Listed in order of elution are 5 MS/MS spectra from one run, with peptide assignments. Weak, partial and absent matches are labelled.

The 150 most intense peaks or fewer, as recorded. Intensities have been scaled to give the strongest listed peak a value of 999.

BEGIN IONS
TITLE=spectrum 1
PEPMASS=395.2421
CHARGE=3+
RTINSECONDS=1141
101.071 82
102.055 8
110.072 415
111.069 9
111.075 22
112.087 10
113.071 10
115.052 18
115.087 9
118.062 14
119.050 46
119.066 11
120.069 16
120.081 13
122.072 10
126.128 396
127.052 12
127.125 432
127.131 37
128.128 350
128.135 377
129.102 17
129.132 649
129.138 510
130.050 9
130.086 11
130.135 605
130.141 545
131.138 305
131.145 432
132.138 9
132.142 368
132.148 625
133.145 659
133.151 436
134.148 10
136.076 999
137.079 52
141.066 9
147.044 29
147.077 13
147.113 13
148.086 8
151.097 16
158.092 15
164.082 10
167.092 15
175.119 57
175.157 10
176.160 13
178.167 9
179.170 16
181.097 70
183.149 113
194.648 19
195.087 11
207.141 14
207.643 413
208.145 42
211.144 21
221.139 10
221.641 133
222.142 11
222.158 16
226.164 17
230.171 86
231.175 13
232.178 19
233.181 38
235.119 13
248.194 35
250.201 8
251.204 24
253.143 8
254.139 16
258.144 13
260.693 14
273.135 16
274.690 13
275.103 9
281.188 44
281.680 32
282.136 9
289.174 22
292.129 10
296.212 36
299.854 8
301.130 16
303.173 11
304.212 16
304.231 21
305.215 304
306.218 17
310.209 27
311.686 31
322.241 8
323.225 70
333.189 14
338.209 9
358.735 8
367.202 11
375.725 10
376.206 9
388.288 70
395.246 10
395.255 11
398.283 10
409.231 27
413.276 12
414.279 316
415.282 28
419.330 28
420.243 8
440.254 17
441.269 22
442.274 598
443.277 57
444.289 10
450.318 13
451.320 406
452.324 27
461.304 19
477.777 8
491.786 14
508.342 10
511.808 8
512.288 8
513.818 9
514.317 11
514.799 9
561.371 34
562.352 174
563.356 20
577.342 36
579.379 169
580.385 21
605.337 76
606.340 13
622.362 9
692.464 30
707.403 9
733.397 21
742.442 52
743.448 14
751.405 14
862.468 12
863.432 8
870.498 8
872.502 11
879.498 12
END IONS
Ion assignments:
y1: 451.32
y1++: 226.16
y2: 579.38
y3: 742.44
b4: 442.27
b4++: 221.64
b5: 605.34
b5++: 303.17
b6: 733.40
b6++: 367.20
y2-NH3: 562.35
y2-NH3++: 281.68
b2-NH3++: 120.08
a4: 414.28
a5: 577.34
internal-YQ: 292.13
immonium Q: 101.07
immonium R-NH3: 112.09
immonium Y: 136.08
whole tag: 305.22
reporter: 126.13
reporter: 127.13
reporter: 127.13
reporter: 128.13
reporter: 128.14
reporter: 129.13
reporter: 129.14
reporter: 130.14
reporter: 130.14
reporter: 131.14
reporter: 131.15
reporter: 132.14
reporter: 132.14
reporter: 132.15
reporter: 133.15
reporter: 133.15
reporter: 134.15
immonium Y M+1: 137.08
b4++ M+1: 222.14
whole tag M+1: 306.22
a4 M+1: 415.28
b4 M+1: 443.28
y1 M+1: 452.32
y2-NH3 M+1: 563.36
y2 M+1: 580.39
b5 M+1: 606.34
y3 M+1: 743.45
Leading candidate: VRVSYQK[TMTpro] (medium, 65%); another sequence or form (very low, 35%)
Neutral mass: 1182.704 Da

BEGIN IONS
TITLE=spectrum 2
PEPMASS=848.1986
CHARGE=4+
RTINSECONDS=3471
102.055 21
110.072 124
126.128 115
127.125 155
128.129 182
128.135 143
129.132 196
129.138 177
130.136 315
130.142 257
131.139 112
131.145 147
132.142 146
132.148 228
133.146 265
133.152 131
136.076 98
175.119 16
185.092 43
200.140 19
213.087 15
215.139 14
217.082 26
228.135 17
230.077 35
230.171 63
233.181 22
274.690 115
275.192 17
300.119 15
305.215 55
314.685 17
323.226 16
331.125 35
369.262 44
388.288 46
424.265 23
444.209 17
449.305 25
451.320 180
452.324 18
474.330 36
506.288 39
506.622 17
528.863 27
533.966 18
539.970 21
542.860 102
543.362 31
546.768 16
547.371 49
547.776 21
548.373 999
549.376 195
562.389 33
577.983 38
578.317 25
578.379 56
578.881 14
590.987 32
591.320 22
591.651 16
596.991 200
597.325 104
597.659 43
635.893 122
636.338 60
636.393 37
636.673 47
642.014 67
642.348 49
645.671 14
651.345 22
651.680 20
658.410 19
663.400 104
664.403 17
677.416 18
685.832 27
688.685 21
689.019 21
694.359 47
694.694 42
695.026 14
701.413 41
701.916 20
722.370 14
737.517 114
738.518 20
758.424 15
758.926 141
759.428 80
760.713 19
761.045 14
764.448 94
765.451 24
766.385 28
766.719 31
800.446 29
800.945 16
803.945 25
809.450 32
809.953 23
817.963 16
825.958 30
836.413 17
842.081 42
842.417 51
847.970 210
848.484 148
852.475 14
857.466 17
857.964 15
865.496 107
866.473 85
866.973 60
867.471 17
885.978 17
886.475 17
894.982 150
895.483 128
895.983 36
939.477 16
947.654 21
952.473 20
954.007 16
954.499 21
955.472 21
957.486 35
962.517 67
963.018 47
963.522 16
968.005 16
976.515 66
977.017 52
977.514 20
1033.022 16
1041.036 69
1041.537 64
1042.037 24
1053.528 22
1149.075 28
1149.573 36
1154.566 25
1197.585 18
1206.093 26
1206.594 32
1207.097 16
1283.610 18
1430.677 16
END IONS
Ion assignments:
y1: 451.32
y2: 548.37
y2++: 274.69
y3: 663.40
y4: 764.45
y5: 865.50
b1: 737.52
b1++: 369.26
b3: 947.65
b3++: 474.33
b4++: 542.86
b5++: 578.38
b6++: 635.89
b6+++: 424.27
b7++: 701.41
b8++: 758.93
b8+++: 506.29
b9++: 809.45
b9+++: 539.97
b10++: 866.47
b10+++: 577.98
b11++: 894.98
b11+++: 596.99
b12++: 976.52
b12+++: 651.35
b13++: 1041.04
b13+++: 694.36
b15++: 1149.08
b15+++: 766.39
b16++: 1206.09
b9-H2O++: 800.45
b10-H2O++: 857.47
b11-H2O++: 885.98
b12-NH3++: 968.01
b16-NH3++: 1197.59
internal-DP-CO: 185.09
internal-NL-CO: 200.14
internal-DP: 213.09
internal-LT: 215.14
internal-DT: 217.08
internal-NL: 228.14
internal-DN: 230.08
internal-DTN: 331.13
internal-TDNL: 444.21
immonium E: 102.06
immonium H: 110.07
immonium Y: 136.08
whole tag: 305.22
reporter: 126.13
reporter: 127.13
reporter: 128.13
reporter: 128.14
reporter: 129.13
reporter: 129.14
reporter: 130.14
reporter: 130.14
reporter: 131.14
reporter: 131.15
reporter: 132.14
reporter: 132.15
reporter: 133.15
reporter: 133.15
y2++ M+1: 275.19
y1 M+1: 452.32
b8+++ M+1: 506.62
b4++ M+1: 543.36
y2 M+1: 549.38
b10+++ M+1: 578.32
b5++ M+1: 578.88
b11+++ M+1: 597.33
b11+++ M+2: 597.66
b6++ M+1: 636.39
b12+++ M+1: 651.68
y3 M+1: 664.40
b13+++ M+1: 694.69
b13+++ M+2: 695.03
b7++ M+1: 701.92
b1 M+1: 738.52
b8++ M+1: 759.43
y4 M+1: 765.45
b15+++ M+1: 766.72
b9-H2O++ M+1: 800.95
b9++ M+1: 809.95
b10-H2O++ M+1: 857.96
b10++ M+1: 866.97
b10++ M+2: 867.47
b11-H2O++ M+1: 886.48
b11++ M+1: 895.48
b11++ M+2: 895.98
b12++ M+1: 977.02
b12++ M+2: 977.51
b13++ M+1: 1041.54
b13++ M+2: 1042.04
b15++ M+1: 1149.57
b16++ M+1: 1206.59
b16++ M+2: 1207.10
Leading candidate: [TMTpro]-K[TMTpro]PLHADMDTNGYETDNLTTDPK[TMTpro] selected as M+1 (high, 99%)
Mods: a TMTpro tag on the N-terminus, a TMTpro tag on K1 and a TMTpro tag on K22; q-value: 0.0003; Neutral mass: 3388.765 Da (M+1 peak)

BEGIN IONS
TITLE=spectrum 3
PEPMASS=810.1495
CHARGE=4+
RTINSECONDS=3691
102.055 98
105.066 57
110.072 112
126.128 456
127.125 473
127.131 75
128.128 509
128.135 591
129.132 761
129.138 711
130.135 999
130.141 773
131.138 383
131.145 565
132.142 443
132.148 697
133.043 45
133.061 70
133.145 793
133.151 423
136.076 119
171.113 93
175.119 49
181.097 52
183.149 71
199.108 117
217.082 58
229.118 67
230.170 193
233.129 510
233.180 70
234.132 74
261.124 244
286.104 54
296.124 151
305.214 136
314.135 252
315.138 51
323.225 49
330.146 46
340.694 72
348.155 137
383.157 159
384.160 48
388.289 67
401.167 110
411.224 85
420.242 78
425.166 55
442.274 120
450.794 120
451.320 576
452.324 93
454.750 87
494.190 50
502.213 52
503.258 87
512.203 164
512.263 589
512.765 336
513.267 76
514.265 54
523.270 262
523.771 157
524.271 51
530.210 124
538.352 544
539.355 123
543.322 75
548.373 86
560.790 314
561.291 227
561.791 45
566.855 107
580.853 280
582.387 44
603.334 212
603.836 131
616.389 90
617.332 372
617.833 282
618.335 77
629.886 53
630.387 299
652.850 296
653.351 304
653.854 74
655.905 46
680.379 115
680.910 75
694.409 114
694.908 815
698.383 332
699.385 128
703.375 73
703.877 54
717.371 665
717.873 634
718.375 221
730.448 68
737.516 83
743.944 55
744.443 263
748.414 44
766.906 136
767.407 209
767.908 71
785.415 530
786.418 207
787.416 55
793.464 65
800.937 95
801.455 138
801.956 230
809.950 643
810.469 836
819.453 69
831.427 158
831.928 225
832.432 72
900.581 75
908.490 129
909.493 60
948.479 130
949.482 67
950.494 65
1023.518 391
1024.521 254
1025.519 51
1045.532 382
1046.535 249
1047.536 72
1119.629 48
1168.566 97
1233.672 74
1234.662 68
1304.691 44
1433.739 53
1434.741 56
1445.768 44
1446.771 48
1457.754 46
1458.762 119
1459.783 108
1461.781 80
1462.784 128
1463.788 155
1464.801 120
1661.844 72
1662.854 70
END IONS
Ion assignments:
y1: 451.32
y2: 538.35
y3: 698.38
y4: 785.42
y5: 948.48
y6: 1045.53
y6++: 523.27
b1: 442.27
b2: 543.32
b3: 680.38
b3++: 340.69
b4: 793.46
b5: 908.49
b5++: 454.75
b6: 1023.52
b6++: 512.26
b7++: 560.79
b8++: 617.33
b9: 1304.69
b9++: 652.85
b10: 1433.74
b10++: 717.37
b11++: 766.91
b12: 1661.84
b12++: 831.43
y4-H2O: 767.41
b6-H2O++: 503.26
internal-PT-CO: 171.11
internal-PT-H2O: 181.10
internal-PT: 199.11
internal-TD: 217.08
internal-LD: 229.12
internal-PY-CO: 233.13
internal-PY: 261.12
internal-PTD-H2O: 296.12
internal-PTD: 314.14
internal-PYS-H2O: 330.15
internal-PYS: 348.16
internal-PTDS: 401.17
internal-PIAE: 411.22
internal-PTDSE: 530.21
immonium E: 102.06
immonium H: 110.07
immonium C(cam): 133.04
immonium Y: 136.08
whole tag: 305.21
reporter: 126.13
reporter: 127.13
reporter: 127.13
reporter: 128.13
reporter: 128.14
reporter: 129.13
reporter: 129.14
reporter: 130.14
reporter: 130.14
reporter: 131.14
reporter: 131.15
reporter: 132.14
reporter: 132.15
reporter: 133.15
reporter: 133.15
internal-PY-CO M+1: 234.13
internal-PTD M+1: 315.14
y1 M+1: 452.32
b6++ M+1: 512.77
b6++ M+2: 513.27
y6++ M+1: 523.77
y6++ M+2: 524.27
y2 M+1: 539.36
b7++ M+1: 561.29
b7++ M+2: 561.79
b8++ M+1: 617.83
b8++ M+2: 618.34
b9++ M+1: 653.35
b9++ M+2: 653.85
y3 M+1: 699.39
b10++ M+1: 717.87
b10++ M+2: 718.38
y4 M+1: 786.42
y4 M+2: 787.42
b12++ M+1: 831.93
b12++ M+2: 832.43
b5 M+1: 909.49
y5 M+1: 949.48
y5 M+2: 950.49
b6 M+1: 1024.52
b6 M+2: 1025.52
y6 M+1: 1046.54
y6 M+2: 1047.54
b10 M+1: 1434.74
b12 M+1: 1662.85
Leading candidate: [TMTpro]-HTHLDDPIAEVEPTDSEPYSC[Carbamidomethyl]SK[TMTpro] selected as M+2 (high, 99%)
Mods: a TMTpro tag on the N-terminus, carbamidomethylation on C21 and a TMTpro tag on K23; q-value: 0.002; Neutral mass: 3236.569 Da (M+2 peak)

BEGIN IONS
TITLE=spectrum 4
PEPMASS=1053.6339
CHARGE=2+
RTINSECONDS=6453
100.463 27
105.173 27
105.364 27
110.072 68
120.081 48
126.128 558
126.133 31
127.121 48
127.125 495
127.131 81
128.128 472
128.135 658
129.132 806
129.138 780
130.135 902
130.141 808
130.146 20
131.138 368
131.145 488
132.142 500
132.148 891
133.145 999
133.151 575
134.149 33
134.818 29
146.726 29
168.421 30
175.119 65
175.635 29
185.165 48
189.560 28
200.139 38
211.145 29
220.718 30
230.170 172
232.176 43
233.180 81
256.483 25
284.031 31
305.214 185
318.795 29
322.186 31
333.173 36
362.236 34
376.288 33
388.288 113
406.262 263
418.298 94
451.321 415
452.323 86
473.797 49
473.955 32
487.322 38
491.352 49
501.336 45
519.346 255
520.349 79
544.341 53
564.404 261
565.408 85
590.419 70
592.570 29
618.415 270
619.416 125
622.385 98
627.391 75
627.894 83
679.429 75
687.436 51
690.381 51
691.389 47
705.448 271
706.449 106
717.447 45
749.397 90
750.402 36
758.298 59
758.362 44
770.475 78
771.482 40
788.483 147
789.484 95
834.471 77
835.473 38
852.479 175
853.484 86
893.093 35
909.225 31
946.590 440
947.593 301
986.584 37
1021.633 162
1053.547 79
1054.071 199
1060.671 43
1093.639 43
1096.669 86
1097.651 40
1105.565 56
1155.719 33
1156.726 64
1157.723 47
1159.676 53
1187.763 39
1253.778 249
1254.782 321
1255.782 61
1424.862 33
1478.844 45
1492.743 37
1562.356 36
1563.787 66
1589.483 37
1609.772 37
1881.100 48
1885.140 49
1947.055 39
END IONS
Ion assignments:
y1: 451.32
y2: 564.40
y3: 679.43
y6: 946.59
y8: 1156.73
y9: 1253.78
y9++: 627.39
b1: 406.26
b2: 519.35
b3: 618.42
b4: 705.45
b5: 852.48
b8: 1159.68
b2-H2O: 501.34
b4-H2O: 687.44
b5-CH4SO: 788.48
b5-H2O: 834.47
a2: 491.35
a3: 590.42
internal-PL: 211.15
whole tag: 305.21
reporter: 126.13
reporter: 126.13
reporter: 127.12
reporter: 127.13
reporter: 127.13
reporter: 128.13
reporter: 128.14
reporter: 129.13
reporter: 129.14
reporter: 130.14
reporter: 130.14
reporter: 130.15
reporter: 131.14
reporter: 131.15
reporter: 132.14
reporter: 132.15
reporter: 133.15
reporter: 133.15
reporter: 134.15
y1 M+1: 452.32
b2 M+1: 520.35
y2 M+1: 565.41
b3 M+1: 619.42
y9++ M+1: 627.89
b4 M+1: 706.45
b5-CH4SO M+1: 789.48
b5-H2O M+1: 835.47
b5 M+1: 853.48
y6 M+1: 947.59
y8 M+1: 1157.72
y9 M+1: 1254.78
y9 M+2: 1255.78
Leading candidate: [TMTpro]-TLVSM[Oxidation]PPLPGLDLK[TMTpro] selected as M+1 (high, 99%)
Mods: a TMTpro tag on the N-terminus, oxidation on M5 and a TMTpro tag on K14; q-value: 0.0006; Neutral mass: 2105.253 Da (M+1 peak)

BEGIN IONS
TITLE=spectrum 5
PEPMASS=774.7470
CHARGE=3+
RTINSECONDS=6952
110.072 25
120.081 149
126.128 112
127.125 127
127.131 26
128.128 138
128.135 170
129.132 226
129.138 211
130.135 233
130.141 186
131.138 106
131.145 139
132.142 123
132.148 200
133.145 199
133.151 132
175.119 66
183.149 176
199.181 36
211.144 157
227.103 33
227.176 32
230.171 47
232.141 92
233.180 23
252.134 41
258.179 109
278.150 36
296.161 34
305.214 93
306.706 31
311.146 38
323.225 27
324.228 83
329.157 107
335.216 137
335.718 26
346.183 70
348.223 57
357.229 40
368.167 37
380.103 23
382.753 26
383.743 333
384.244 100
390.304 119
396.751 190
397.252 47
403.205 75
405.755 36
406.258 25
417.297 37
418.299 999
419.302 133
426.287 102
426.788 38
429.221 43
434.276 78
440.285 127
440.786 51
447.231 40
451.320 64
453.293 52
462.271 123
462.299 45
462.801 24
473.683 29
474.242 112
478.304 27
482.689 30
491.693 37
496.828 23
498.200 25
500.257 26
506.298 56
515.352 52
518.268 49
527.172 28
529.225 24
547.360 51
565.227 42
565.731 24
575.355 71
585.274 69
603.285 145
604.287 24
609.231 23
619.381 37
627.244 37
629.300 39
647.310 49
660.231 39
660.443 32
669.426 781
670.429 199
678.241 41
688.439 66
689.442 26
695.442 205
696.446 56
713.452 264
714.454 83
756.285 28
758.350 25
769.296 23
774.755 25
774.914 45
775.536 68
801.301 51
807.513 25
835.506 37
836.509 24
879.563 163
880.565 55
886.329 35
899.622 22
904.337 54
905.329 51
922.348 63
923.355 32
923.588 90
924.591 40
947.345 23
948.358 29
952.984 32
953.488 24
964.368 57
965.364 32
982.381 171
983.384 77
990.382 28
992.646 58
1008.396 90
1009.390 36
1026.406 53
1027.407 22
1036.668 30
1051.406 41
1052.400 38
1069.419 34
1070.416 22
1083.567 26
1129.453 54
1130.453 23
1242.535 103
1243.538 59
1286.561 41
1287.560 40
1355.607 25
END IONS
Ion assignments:
y1: 175.12
y2: 232.14
y3: 346.18
y4: 447.23
y5: 518.27
y6: 647.31
y9: 1026.41
y11: 1286.56
b1: 418.30
b2: 515.35
b4: 713.45
b6: 923.59
b7: 1036.67
y3-NH3: 329.16
y4-H2O: 429.22
y5-H2O: 500.26
y6-H2O: 629.30
y7-H2O: 758.35
y9-H2O: 1008.40
b4-H2O: 695.44
a1: 390.30
internal-PPT-H2O: 278.15
internal-PPT: 296.16
internal-PLL: 324.23
internal-PE[Cation:Al]E: 380.10
internal-PPTPL: 506.30
internal-FPE[Cation:Al]E: 527.17
internal-PPTPLL: 619.38
immonium F: 120.08
whole tag: 305.21
reporter: 126.13
reporter: 127.13
reporter: 127.13
reporter: 128.13
reporter: 128.14
reporter: 129.13
reporter: 129.14
reporter: 130.14
reporter: 130.14
reporter: 131.14
reporter: 131.15
reporter: 132.14
reporter: 132.15
reporter: 133.15
reporter: 133.15
b1 M+1: 419.30
b4-H2O M+1: 696.45
b4 M+1: 714.45
b6 M+1: 924.59
y9 M+1: 1027.41
y11 M+1: 1287.56
Leading candidate: [TMTpro]-LPPTPLLLFPEEEATNGR, carrying an aluminium ion in place of three protons (+23.958 Da) at an undetermined site (fairly high, 90%)
Neutral mass: 2321.219 Da

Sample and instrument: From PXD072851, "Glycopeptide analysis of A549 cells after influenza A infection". The proteins were cleaved with trypsin. Dissociation method: HCD.